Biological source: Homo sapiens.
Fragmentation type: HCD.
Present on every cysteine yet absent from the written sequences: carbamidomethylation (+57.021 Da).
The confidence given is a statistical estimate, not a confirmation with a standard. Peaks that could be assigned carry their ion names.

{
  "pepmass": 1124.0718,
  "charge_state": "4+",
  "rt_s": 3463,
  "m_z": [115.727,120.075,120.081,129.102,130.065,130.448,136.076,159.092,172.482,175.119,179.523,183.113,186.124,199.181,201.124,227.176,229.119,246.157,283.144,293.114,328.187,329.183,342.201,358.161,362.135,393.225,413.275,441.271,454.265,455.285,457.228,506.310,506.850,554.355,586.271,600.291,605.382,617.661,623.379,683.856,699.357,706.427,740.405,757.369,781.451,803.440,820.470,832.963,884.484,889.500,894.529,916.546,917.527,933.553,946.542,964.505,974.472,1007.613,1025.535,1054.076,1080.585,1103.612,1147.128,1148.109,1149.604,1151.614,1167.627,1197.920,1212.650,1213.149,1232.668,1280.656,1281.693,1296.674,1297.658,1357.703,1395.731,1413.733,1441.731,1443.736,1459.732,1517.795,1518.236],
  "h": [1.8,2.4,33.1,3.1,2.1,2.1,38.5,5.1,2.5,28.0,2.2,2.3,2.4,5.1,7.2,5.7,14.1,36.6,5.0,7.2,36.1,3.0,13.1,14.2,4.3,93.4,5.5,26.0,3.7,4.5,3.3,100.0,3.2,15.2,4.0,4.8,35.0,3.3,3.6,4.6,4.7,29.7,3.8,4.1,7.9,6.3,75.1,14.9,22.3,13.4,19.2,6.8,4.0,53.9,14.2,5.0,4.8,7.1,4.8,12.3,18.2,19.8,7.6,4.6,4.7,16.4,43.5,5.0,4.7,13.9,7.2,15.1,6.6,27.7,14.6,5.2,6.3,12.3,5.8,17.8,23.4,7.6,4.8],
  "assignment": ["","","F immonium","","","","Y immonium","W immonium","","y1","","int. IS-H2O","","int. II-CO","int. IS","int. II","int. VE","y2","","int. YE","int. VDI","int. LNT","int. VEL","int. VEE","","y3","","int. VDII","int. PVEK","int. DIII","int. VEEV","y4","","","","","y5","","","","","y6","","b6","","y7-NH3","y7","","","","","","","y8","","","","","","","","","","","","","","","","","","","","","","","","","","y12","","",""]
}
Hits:
1) [Carbamyl]-KVEEVELPVEKVDIIISEWMGYCLFYESMLNTVIFAR - highly likely
PTMs: carbamylation on the N-terminus | Chemical formula: C206H318N46O60S3 | Monoisotopic mass: 4492.2409 Da | Intensity explained: 59% | Backbone bonds with an ion: 10 of 36 | Protein: Protein arginine N-methyltransferase 8 (PRMT8, Q9NR22) | Position in protein: 168-204 | Protein's organism: Homo sapiens | Precursor neutral mass: 4492.258 Da | Order not fixed by the main ion series: K1-E6, L7-F25, Y26-M29